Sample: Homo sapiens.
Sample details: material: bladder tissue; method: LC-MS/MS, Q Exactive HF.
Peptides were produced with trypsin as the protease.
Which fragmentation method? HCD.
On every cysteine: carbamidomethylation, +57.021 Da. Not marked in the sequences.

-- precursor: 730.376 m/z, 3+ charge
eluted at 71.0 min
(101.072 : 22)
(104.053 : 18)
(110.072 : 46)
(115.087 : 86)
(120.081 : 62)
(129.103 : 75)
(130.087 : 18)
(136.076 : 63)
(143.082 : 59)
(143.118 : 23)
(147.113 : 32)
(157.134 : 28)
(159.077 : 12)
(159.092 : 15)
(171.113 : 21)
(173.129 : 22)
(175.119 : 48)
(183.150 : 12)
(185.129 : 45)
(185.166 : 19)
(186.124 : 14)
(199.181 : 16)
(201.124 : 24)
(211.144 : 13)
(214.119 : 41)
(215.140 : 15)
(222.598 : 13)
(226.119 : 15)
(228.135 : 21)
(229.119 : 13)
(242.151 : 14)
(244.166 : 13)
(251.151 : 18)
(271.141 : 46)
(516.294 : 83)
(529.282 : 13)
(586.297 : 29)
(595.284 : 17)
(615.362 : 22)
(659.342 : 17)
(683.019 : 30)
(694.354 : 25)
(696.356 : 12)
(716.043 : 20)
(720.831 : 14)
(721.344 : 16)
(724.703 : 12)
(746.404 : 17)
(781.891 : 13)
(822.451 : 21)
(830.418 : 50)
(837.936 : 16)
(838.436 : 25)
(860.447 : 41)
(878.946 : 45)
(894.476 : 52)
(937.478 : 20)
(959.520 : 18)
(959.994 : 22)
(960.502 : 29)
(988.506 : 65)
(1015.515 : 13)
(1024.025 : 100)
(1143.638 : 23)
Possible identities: {"(carb)-VAGMLQRPDQLDKVEQYR": "firm, 99%"}
Mods: carbamylation on the N-terminus | Chemical formula: C93H153N29O30S | Monoisotopic mass: 2188.1059 Da | Share of listed intensity explained: 46% | Bond coverage: 10 of 17 | Protein: Exocyst complex component 3 (EXOC3, O60645) | Precursor neutral mass: 2188.106 Da | Stretches of unproven order: Q6-L11, E15-Y17
Assignments: 101.07 [imm Q], 104.05 [imm M], 115.09 [a(1)], 136.08 [imm Y], 143.08 [b(1)], 175.12 [y(1)], 186.12 [a(2)], 214.12 [b(2)], 271.14 [b(3)], 595.28 [y(4)], 659.34 [y(16) 3+], 683.02 [y(17) 3+], 694.35 [y(5)], 724.70 [p-NH3 3+], 822.45 [y(6)], 837.94 [y(13) 2+], 838.44 [y(13) 2+ iso1], 894.48 [y(14) 2+], 937.48 [y(7)], 959.99 [y(15) 2+], 960.50 [y(15) 2+ iso1], 988.51 [y(16) 2+], 1015.52 [y(17)-NH3 2+], 1024.03 [y(17) 2+]